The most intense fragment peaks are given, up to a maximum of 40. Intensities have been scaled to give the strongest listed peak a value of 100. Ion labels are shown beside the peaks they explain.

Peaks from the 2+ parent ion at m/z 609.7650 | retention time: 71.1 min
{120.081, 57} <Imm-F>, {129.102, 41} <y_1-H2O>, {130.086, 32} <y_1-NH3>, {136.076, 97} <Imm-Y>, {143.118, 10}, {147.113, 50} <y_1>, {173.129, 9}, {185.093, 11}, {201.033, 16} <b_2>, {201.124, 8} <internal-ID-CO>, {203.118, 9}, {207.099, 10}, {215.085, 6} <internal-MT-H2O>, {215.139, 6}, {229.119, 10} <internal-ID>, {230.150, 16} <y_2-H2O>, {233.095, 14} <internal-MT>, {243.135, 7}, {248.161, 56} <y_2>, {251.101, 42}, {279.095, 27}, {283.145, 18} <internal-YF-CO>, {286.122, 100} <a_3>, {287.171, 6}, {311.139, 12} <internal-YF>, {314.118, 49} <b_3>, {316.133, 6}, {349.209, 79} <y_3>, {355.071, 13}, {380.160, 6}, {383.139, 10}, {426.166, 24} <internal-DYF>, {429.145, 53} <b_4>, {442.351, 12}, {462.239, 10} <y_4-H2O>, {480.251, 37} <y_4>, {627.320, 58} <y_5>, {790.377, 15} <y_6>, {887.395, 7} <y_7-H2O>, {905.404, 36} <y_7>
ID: C[+39.9949]GIDYFMTTK (prob. 0.75)

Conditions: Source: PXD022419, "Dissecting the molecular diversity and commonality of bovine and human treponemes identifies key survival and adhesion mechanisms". Conditions of this sample: material: cell pellet. Digestion enzyme: trypsin. The instrument used was Q Exactive.